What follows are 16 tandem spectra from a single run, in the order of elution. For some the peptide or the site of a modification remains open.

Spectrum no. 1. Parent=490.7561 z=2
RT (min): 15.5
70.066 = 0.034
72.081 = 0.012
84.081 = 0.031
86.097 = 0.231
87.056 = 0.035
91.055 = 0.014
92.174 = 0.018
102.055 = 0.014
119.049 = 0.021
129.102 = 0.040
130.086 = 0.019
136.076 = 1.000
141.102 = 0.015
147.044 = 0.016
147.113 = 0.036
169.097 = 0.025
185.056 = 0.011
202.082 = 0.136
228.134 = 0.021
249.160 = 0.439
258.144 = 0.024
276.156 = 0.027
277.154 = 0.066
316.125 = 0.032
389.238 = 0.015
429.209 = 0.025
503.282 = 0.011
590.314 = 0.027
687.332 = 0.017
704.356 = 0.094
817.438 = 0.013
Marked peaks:
147.113  y1
276.156  y2
389.238  y3
503.282  y4
590.314  y5
704.356  y6
817.438  y7
277.154  b2
129.102  y1-H2O
130.086  y1-NH3
258.144  y2-H2O
687.332  y6-NH3
249.160  a2
202.082  internal NS
228.134  internal LN
316.125  internal NSN
429.209  internal LNSN
84.081  imm. K-NH3
86.097  imm. L/I
87.056  imm. N
102.055  imm. E
136.076  imm. Y
Sequences that fit:
1) YLNSNLEK (99%)
PTMs: none
Cleavages seen: 7 of 7
Species: Aliivibrio salmonicida
Stretches of unproven order: none

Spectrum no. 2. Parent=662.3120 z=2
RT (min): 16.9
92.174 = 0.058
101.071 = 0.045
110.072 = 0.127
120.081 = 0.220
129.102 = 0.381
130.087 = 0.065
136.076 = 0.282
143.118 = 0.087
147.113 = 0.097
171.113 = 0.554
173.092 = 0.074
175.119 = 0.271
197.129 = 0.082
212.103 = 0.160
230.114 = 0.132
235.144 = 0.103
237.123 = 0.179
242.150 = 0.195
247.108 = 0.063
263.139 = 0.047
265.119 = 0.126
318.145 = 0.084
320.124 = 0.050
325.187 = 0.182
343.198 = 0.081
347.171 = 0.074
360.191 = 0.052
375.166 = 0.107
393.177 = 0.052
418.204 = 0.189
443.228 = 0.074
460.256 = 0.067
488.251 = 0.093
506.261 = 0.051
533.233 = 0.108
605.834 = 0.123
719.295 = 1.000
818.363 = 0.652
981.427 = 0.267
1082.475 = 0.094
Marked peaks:
175.119  y1
418.204  y3
533.233  y4
719.295  y6
818.363  y7
981.427  y8
1082.475  y9
171.113  b2
242.150  b3
343.198  b4
506.261  b5
325.187  b4-H2O
488.251  b5-H2O
143.118  a2
173.092  internal AT
212.103  internal GAT-H2O
230.114  internal GAT
235.144  internal YV-CO
237.123  internal TY-CO
247.108  internal TY-H2O
263.139  internal YV
265.119  internal TY
393.177  internal GATY
136.076  imm. Y
Sequences that fit:
1) LGATYVGEDNER (99%)
PTMs: none
Cleavages seen: 8 of 11
Species: Aliivibrio salmonicida
Stretches of unproven order: L1-G2, G7-E8, N10-E11

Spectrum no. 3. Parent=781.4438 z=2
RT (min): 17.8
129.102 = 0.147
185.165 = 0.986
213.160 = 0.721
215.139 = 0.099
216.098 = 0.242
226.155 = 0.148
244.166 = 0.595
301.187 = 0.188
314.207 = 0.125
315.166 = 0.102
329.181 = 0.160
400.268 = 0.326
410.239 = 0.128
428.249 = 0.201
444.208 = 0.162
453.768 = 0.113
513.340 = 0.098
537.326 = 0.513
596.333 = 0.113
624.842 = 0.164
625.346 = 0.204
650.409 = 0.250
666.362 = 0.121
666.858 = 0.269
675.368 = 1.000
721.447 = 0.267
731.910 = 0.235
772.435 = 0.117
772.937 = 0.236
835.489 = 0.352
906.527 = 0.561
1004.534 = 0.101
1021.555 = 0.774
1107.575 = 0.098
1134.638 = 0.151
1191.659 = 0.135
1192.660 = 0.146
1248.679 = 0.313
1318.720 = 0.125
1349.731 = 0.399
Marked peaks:
244.166  y2
400.268  y3
537.326  y4
650.409  y5
721.447  y6
835.489  y7
906.527  y8
453.768  y8++
1021.555  y9
1134.638  y10
1191.659  y11
596.333  y11++
1248.679  y12
624.842  y12++
1349.731  y13
675.368  y13++
731.910  y14++
213.160  b2
314.207  b3
428.249  b5
1318.720  b13
129.102  y1-H2O
226.155  y2-H2O
1004.534  y9-NH3
666.362  y13-H2O++
666.858  y13-NH3++
410.239  b5-H2O
185.165  a2
772.435  precursor-H2O++
772.937  precursor-NH3++
215.139  internal LT
216.098  internal TGG
329.181  internal LTGG
625.346  y12++ iso1
1192.660  y11 iso1
Sequences that fit:
1) VLTGGIDANALHRPK (99%)
PTMs: none
Cleavages seen: 13 of 14
Species: Aliivibrio salmonicida
Stretches of unproven order: P14-K15

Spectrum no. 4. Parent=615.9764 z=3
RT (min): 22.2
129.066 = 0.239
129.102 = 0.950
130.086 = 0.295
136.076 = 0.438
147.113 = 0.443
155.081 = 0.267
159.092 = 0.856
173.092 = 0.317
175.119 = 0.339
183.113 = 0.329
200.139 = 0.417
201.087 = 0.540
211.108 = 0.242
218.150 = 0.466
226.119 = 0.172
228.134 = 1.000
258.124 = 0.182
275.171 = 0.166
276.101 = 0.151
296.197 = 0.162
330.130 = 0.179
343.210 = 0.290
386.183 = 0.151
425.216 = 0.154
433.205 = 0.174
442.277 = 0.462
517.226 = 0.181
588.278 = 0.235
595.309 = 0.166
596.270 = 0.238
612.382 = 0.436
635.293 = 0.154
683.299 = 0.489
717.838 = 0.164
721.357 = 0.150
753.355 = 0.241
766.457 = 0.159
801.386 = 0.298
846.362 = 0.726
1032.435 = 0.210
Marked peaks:
147.113  y1
218.150  y2
595.309  y5
717.838  y12++
753.355  y13++
228.134  b2
129.102  y1-H2O
130.086  y1-NH3
721.357  y13-CH4SO++
801.386  y14-NH3++
211.108  b2-NH3
200.139  a2
276.101  internal AGM(ox)
136.076  imm. Y
Sequences that fit:
1) INIAGM(ox)QEQHIDYVAK (90%)
PTMs: oxidation on M6
Cleavages seen: 6 of 15
Species: Aliivibrio salmonicida
Stretches of unproven order: I1-N2, G5-I11, D12-V14

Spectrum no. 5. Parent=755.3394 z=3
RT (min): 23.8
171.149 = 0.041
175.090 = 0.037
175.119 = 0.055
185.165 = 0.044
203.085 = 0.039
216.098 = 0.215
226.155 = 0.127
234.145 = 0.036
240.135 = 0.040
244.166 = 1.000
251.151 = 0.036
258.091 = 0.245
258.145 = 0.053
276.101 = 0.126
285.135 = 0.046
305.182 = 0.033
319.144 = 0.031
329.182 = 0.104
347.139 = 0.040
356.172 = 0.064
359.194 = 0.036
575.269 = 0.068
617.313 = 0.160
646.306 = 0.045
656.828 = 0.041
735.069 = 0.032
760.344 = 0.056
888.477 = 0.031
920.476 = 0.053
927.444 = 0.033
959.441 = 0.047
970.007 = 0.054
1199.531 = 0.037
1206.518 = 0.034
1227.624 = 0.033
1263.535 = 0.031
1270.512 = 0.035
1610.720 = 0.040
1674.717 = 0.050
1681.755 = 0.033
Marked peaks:
244.166  y2
359.194  y3
575.269  y5
646.306  y6
760.344  y7
1263.535  y11
959.441  y17++
276.101  b3
347.139  b4
226.155  y2-H2O
1199.531  y11-CH4SO
927.444  y17-CH4SO++
258.091  b3-H2O
319.144  a4
175.090  internal MA-CO
203.085  internal MA
240.135  internal ASV-H2O
251.151  internal HL
258.145  internal ASV
285.135  internal FH
329.182  internal ASVA
356.172  internal AFH
Sequences that fit:
1) GSMASVAFHLNNQM(ox)NASEDPK (90%)
PTMs: oxidation on M14
Cleavages seen: 8 of 20
Species: Aliivibrio salmonicida
Stretches of unproven order: G1-M3, S5-L10, N11-M14, S17-E18, P20-K21

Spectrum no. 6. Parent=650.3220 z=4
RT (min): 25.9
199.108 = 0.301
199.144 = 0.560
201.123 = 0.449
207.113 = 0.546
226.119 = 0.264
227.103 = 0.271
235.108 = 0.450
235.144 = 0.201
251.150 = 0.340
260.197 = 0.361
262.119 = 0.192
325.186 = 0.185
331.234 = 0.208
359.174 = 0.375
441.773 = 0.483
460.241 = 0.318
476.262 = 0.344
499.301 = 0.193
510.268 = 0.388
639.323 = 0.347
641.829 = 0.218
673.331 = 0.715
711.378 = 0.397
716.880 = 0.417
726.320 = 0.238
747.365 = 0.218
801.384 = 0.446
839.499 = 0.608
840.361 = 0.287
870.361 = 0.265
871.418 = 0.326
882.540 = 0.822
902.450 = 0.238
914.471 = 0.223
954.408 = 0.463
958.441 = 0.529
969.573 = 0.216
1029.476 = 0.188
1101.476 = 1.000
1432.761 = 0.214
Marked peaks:
260.197  y2
331.234  y3
882.540  y8
441.773  y8++
969.573  y9
1432.761  y13
716.880  y13++
747.365  y20+++
199.144  b2
359.174  b3
325.186  internal PQV
Sequences that fit:
1) VVC(cam)PEEDSLHPDNHSPQVNLALK (90%)
PTMs: carbamidomethylation on C3
Cleavages seen: 7 of 22
Species: Aliivibrio salmonicida
Stretches of unproven order: P4-H10, P11-H14, P16-L20, L22-K23
Looks chimeric with: TVFNNYC(cam)IDR (2+, m/z 651.30): b2 201.123, y5 726.320, y6 840.361, y7 954.408, y8 1101.476

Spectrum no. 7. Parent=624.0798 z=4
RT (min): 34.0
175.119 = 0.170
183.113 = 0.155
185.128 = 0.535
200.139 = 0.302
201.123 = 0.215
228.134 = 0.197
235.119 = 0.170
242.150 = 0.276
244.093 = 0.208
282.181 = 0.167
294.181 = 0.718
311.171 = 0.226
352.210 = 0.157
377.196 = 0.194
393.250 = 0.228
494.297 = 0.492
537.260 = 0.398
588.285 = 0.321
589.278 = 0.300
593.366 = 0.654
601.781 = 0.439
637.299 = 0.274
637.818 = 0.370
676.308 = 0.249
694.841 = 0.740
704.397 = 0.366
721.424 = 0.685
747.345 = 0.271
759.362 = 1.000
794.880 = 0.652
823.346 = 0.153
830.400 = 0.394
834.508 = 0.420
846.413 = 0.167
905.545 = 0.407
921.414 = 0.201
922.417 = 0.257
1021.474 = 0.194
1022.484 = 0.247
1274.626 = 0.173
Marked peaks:
294.181  y2
393.250  y3
494.297  y4
593.366  y5
721.424  y6
834.508  y7
905.545  y8
185.128  b2
588.285  b11++
1274.626  b12
637.818  b12++
694.841  b13++
759.362  b14++
794.880  b15++
830.400  b16++
704.397  y6-NH3
352.210  y6-H2O++
183.113  internal VT-H2O
200.139  internal QV-CO
201.123  internal VT
228.134  internal QV
235.119  internal PH
242.150  internal LQ
244.093  internal NE
Sequences that fit:
1) IAMPHARPEDGVNEAALQVTVFK (99%)
PTMs: none
Cleavages seen: 12 of 22
Species: Aliivibrio salmonicida
Stretches of unproven order: I1-A2, M3-G11, F22-K23
Looks chimeric with: KGEMNFDVVVASPDAMR (3+, m/z 622.63): y1 175.119, y3 377.196, y5 589.278, y6 676.308, y7 747.345, y8 846.413, b8 921.414

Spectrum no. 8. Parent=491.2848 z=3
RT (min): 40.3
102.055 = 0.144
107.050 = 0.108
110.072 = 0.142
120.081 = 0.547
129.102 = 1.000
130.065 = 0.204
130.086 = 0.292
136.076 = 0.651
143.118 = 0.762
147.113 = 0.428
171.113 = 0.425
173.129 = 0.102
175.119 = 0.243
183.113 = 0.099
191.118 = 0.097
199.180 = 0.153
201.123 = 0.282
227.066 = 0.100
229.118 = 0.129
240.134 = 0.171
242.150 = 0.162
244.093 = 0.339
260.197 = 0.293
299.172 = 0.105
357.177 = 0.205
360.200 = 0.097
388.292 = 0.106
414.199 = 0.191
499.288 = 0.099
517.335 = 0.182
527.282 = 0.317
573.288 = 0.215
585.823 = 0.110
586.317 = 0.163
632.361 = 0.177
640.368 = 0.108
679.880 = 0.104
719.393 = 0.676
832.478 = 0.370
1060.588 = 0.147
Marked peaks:
147.113  y1
260.197  y2
388.292  y3
517.335  y4
632.361  y5
719.393  y6
360.200  y6++
832.478  y7
1060.588  y9
679.880  y12++
171.113  b2
527.282  b5
640.368  b6
129.102  y1-H2O
130.086  y1-NH3
585.823  y10-H2O++
586.317  y10-NH3++
143.118  a2
499.288  a5
173.129  internal LS-CO
183.113  internal LS-H2O
201.123  internal LS
229.118  internal DI
242.150  internal LQ
244.093  internal QD
299.172  internal GLQ
357.177  internal LQD
414.199  internal GLQD
102.055  imm. E
Sequences that fit:
1) LGLQDILSDEKIK (99%)
PTMs: none
Cleavages seen: 11 of 12
Species: Aliivibrio salmonicida
Stretches of unproven order: L3-Q4

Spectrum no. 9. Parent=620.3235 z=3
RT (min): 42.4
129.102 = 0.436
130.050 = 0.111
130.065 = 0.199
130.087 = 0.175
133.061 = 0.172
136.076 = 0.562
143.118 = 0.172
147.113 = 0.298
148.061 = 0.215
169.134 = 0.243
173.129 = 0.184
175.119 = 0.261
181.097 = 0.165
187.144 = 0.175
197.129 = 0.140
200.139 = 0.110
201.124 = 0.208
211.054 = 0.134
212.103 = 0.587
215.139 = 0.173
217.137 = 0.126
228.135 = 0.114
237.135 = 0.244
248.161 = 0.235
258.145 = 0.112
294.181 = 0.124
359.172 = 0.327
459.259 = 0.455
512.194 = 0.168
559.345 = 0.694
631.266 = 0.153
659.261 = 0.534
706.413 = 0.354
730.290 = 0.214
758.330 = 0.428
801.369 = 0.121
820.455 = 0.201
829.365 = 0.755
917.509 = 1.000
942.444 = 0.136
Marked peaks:
147.113  y1
248.161  y2
559.345  y5
706.413  y6
820.455  y7
917.509  y8
459.259  y8++
237.135  b2
512.194  b4
659.261  b5
758.330  b6
829.365  b7
942.444  b8
129.102  y1-H2O
130.087  y1-NH3
631.266  a5
801.369  a7
187.144  internal TI-CO
197.129  internal TI-H2O
212.103  internal PN
215.139  internal TI
359.172  internal PNF
Sequences that fit:
1) VHC(cam)DFVALPNFPTITK (99%)
PTMs: carbamidomethylation on C3
Cleavages seen: 11 of 15
Species: Aliivibrio salmonicida
Stretches of unproven order: V1-H2, C3-D4, P12-I14

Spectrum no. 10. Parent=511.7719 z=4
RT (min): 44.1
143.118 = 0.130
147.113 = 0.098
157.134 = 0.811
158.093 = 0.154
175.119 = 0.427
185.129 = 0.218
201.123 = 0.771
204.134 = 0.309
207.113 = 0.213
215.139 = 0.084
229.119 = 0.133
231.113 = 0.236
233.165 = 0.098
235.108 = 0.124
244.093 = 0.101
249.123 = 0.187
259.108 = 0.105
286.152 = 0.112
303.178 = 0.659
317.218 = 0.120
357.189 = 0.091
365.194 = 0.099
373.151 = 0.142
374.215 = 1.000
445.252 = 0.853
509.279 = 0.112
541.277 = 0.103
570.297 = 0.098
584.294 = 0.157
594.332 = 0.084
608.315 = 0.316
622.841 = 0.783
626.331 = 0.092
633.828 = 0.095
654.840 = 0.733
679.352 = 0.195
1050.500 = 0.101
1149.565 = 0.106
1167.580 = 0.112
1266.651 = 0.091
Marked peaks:
175.119  y1
303.178  y3
374.215  y4
445.252  y5
608.315  y6
679.352  y7
1167.580  b10
584.294  b10++
1266.651  b11
633.828  b11++
158.093  y1-NH3
286.152  y3-NH3
357.189  y4-NH3
259.108  b2-H2O
373.151  b3-H2O
1050.500  b9-H2O
1149.565  b10-H2O
249.123  a2
157.134  internal AL-CO
185.129  internal AL
207.113  internal AY-CO
235.108  internal AY
244.093  internal NE
365.194  internal VHQ
Sequences that fit:
1) EFNEALVHQVVVAYAAGAR (90%)
PTMs: none
Cleavages seen: 8 of 18
Species: Aliivibrio salmonicida
Stretches of unproven order: E1-V10, G17-A18

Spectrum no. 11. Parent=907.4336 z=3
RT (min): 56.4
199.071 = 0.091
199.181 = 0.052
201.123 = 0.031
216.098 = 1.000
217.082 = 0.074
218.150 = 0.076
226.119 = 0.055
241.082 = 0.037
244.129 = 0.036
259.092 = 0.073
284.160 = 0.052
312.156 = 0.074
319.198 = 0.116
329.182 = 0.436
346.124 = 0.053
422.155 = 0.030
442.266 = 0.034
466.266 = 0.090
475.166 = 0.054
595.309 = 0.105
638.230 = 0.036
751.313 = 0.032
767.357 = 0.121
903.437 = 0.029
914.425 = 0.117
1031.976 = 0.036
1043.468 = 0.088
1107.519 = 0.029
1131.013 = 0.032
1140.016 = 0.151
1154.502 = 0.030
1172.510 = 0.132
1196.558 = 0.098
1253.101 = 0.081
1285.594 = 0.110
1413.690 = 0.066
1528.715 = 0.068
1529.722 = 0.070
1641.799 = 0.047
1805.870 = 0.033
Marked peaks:
218.150  y2
319.198  y3
466.266  y4
595.309  y5
767.357  y7
914.425  y8
1043.468  y9
1172.510  y10
1285.594  y11
1413.690  y12
1528.715  y13
1641.799  y14
1031.976  y17++
1140.016  y19++
1196.558  y20++
1253.101  y21++
216.098  b2
329.182  b3
442.266  b4
201.123  y2-NH3
1154.502  y10-H2O
1131.013  y19-H2O++
199.071  b2-NH3
312.156  b3-NH3
217.082  internal SE
241.082  internal EE-H2O
244.129  internal DK
259.092  internal EE
346.124  internal SEE
422.155  internal EEY
475.166  internal SEEE
1529.722  y13 iso1
Sequences that fit:
1) SQLLSEEEYLDKLEEFGDEFTAK (99%)
PTMs: none
Cleavages seen: 16 of 22
Species: Aliivibrio salmonicida
Stretches of unproven order: S1-Q2, S5-E6, E7-Y9, G17-D18, A22-K23

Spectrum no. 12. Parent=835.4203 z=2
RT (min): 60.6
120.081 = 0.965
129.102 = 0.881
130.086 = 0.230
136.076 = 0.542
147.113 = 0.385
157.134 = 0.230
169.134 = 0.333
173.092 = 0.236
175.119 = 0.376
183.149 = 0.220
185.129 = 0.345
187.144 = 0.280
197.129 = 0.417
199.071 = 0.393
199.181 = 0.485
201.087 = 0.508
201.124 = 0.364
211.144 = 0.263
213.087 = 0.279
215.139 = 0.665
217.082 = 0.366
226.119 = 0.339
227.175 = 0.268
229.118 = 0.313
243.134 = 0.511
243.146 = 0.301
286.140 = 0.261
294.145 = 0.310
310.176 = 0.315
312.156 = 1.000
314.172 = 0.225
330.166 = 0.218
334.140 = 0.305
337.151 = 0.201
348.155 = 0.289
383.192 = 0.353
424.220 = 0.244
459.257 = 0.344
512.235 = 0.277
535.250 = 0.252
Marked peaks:
310.176  y2
424.220  y3
217.082  b2
330.166  b3
535.250  y4-H2O
199.071  b2-H2O
312.156  b3-H2O
383.192  b4-H2O
512.235  b5-H2O
314.172  internal IAE
348.155  internal AEF
120.081  imm. F
136.076  imm. Y
Sequences that fit:
1) ESIAEFIEVVENKY (90%)
PTMs: none
Cleavages seen: 4 of 13
Species: Aliivibrio salmonicida
Stretches of unproven order: E1-S2, A4-E11, K13-Y14

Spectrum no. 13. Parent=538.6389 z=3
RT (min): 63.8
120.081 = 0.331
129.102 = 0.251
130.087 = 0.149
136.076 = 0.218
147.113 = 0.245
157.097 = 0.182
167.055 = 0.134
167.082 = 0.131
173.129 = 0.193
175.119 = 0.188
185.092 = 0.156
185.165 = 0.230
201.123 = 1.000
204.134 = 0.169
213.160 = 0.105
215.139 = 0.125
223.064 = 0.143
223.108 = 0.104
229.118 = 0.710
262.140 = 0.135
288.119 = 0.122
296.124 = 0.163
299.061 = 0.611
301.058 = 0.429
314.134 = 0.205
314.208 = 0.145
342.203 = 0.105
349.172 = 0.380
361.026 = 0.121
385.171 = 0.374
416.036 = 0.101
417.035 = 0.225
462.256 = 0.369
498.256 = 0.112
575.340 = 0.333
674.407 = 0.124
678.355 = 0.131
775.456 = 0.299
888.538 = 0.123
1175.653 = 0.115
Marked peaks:
147.113  y1
262.140  y2
349.172  y3
462.256  y4
575.340  y5
674.407  y6
775.456  y7
888.538  y8
1175.653  y11
229.118  b2
342.203  b3
129.102  y1-H2O
130.087  y1-NH3
201.123  a2
314.208  a3
157.097  internal PS-CO
167.082  internal PS-H2O
185.092  internal PS
185.165  internal VI-CO
213.160  internal VI
215.139  internal IT
288.119  internal SEA
296.124  internal PSE-H2O
314.134  internal PSE
385.171  internal PSEA
498.256  internal PSEAI
Sequences that fit:
1) DLIPSEAITVILSDK (99%)
PTMs: none
Cleavages seen: 11 of 14
Species: Aliivibrio salmonicida
Stretches of unproven order: D1-L2, S5-A7

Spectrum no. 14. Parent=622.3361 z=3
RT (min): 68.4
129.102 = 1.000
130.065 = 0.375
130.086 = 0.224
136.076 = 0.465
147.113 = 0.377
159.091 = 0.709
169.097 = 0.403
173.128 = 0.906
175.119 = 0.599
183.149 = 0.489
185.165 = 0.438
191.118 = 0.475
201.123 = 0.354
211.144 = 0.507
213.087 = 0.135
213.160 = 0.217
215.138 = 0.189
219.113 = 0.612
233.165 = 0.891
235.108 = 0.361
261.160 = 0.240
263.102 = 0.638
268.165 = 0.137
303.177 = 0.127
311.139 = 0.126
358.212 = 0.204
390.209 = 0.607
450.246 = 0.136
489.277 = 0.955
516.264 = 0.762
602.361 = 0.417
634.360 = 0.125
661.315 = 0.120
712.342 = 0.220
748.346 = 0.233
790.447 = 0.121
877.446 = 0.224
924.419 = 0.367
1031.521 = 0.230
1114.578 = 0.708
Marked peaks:
175.119  y1
303.177  y3
390.209  y4
489.277  y5
602.361  y6
1031.521  y9
516.264  y9++
201.123  b2
173.128  a2
358.212  internal PLF
634.360  internal PLFYL
136.076  imm. Y
159.091  imm. W
Sequences that fit:
1) SIPLFYLQDWLVSGAR (90%)
PTMs: none
Cleavages seen: 7 of 15
Species: Aliivibrio salmonicida
Stretches of unproven order: S1-I2, P3-L7, Q8-W10, G14-A15

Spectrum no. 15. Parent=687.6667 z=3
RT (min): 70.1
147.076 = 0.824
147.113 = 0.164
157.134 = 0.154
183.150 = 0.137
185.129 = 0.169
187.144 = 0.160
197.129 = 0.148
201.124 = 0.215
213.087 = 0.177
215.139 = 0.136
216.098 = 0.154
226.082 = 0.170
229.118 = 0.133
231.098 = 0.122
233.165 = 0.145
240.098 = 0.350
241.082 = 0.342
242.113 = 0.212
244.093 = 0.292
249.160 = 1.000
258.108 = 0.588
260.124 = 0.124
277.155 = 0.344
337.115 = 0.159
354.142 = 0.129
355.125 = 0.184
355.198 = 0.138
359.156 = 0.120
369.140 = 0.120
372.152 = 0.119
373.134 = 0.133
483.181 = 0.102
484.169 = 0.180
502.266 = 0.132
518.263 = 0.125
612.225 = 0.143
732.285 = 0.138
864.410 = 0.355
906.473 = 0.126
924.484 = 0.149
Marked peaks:
147.076  y1
277.155  b2
924.484  b9
258.108  y2-H2O
372.152  y3-H2O
373.134  y3-NH3
518.263  b5-H2O
906.473  b9-H2O
249.160  a2
242.113  internal STA-H2O
260.124  internal STA
359.156  internal TEQ
Sequences that fit:
1) YLSTALFAGLFTEQENEQ (60%)

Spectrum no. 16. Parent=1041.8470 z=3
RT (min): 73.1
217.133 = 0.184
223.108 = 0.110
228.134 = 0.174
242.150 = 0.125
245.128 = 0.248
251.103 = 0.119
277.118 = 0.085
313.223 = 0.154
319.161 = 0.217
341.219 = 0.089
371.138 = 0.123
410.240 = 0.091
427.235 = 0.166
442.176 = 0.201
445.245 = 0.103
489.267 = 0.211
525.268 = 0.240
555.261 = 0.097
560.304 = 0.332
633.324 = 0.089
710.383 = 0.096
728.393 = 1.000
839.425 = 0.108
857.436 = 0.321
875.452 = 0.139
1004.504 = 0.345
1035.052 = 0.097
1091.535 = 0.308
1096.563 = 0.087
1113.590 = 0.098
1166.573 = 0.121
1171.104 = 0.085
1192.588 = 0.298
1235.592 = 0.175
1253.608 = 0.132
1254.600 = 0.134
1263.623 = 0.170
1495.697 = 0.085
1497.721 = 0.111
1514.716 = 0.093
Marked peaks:
319.161  y3
489.267  y5
560.304  y6
728.393  y8
857.436  y9
1004.504  y10
1091.535  y11
1192.588  y12
1263.623  y13
228.134  b3
341.219  b4
633.324  b6
875.452  b8
1166.573  b11
1253.608  b12
1497.721  b14
710.383  y8-H2O
839.425  y9-H2O
1495.697  y15-H2O
1235.592  b12-H2O
313.223  a4
217.133  internal PF-CO
223.108  internal SY-CO
242.150  internal GAL
245.128  internal PF
251.103  internal SY
277.118  internal FE
410.240  internal PAAGL
445.245  internal SPFI
525.268  internal PAAGLD
1254.600  b12 iso1
Sequences that fit:
1) VGALYELESGFSPFISYATSFEPAAGLDGK (99%)
PTMs: none
Cleavages seen: 16 of 29
Species: Aliivibrio salmonicida
Stretches of unproven order: V1-A3, Y5-E6, L7-E8, S9-F11, P13-F14, I15-Y17, P23-A24, G26-L27, D28-K30

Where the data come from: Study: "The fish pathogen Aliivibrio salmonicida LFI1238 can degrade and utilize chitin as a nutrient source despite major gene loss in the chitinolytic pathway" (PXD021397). Species: Aliivibrio salmonicida LFI1238. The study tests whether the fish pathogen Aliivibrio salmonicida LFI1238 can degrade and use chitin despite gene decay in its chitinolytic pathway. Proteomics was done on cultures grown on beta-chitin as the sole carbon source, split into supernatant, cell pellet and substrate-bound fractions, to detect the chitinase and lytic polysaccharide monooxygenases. Enzyme: trypsin. Measured on Q Exactive (HCD).